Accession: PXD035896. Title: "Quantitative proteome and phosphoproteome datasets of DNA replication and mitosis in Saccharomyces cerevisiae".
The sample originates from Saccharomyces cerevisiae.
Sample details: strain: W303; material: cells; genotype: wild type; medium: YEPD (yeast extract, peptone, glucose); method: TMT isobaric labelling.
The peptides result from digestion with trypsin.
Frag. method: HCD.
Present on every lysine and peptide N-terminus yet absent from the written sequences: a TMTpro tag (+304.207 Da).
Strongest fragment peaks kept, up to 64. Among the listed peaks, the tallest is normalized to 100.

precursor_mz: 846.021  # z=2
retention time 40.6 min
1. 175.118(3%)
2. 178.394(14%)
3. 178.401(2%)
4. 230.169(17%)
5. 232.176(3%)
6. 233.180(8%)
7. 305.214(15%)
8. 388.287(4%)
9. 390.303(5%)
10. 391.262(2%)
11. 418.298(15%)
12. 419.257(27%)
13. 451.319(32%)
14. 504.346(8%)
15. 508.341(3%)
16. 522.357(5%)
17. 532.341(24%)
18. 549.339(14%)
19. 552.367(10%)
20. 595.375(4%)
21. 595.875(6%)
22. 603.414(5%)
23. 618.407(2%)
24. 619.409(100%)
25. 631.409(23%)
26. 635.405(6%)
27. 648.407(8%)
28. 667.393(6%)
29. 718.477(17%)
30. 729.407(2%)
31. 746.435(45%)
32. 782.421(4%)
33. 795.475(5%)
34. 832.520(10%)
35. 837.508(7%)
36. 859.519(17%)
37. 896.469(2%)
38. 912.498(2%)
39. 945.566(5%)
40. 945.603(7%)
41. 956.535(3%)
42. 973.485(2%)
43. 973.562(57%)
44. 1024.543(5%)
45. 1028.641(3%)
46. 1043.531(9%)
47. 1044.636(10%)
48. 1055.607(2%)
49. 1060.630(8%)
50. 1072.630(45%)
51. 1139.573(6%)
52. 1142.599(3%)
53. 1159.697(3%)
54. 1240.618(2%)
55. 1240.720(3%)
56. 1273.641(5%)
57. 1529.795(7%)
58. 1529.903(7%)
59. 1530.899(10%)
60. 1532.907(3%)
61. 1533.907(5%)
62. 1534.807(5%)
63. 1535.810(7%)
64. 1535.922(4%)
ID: NLVDLNVPAK (high)
Calculated mass: 1690.0275 Da; Share of listed intensity explained: 68%; Backbone bonds with an ion: 9 of 9; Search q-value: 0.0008; Observed mass: 1690.027 Da; Cleavage: one end was not made by the enzyme; Order taken from the database: none
Peak annotations:
1. 175.118(3%) unassigned
2. 178.394(14%) unassigned
3. 178.401(2%) unassigned
4. 230.169(17%) unassigned
5. 232.176(3%) unassigned
6. 233.180(8%) unassigned
7. 305.214(15%) cleaved tag
8. 388.287(4%) unassigned
9. 390.303(5%) unassigned
10. 391.262(2%) a1
11. 418.298(15%) unassigned
12. 419.257(27%) b1
13. 451.319(32%) y1
14. 504.346(8%) a2
15. 508.341(3%) unassigned
16. 522.357(5%) y2
17. 532.341(24%) b2
18. 549.339(14%) unassigned
19. 552.367(10%) unassigned
20. 595.375(4%) unassigned
21. 595.875(6%) unassigned
22. 603.414(5%) a3
23. 618.407(2%) unassigned
24. 619.409(100%) y3
25. 631.409(23%) b3
26. 635.405(6%) unassigned
27. 648.407(8%) unassigned
28. 667.393(6%) unassigned
29. 718.477(17%) y4
30. 729.407(2%) b4-NH3
31. 746.435(45%) b4
32. 782.421(4%) unassigned
33. 795.475(5%) unassigned
34. 832.520(10%) y5
35. 837.508(7%) precursor-NH3(2+)
36. 859.519(17%) b5
37. 896.469(2%) unassigned
38. 912.498(2%) unassigned
39. 945.566(5%) a6
40. 945.603(7%) y6
41. 956.535(3%) b6-NH3
42. 973.485(2%) unassigned
43. 973.562(57%) b6
44. 1024.543(5%) unassigned
45. 1028.641(3%) unassigned
46. 1043.531(9%) unassigned
47. 1044.636(10%) a7
48. 1055.607(2%) b7-NH3
49. 1060.630(8%) y7
50. 1072.630(45%) b7
51. 1139.573(6%) unassigned
52. 1142.599(3%) unassigned
53. 1159.697(3%) y8
54. 1240.618(2%) unassigned
55. 1240.720(3%) b9
56. 1273.641(5%) unassigned
57. 1529.795(7%) unassigned
58. 1529.903(7%) unassigned
59. 1530.899(10%) unassigned
60. 1532.907(3%) unassigned
61. 1533.907(5%) unassigned
62. 1534.807(5%) unassigned
63. 1535.810(7%) unassigned
64. 1535.922(4%) unassigned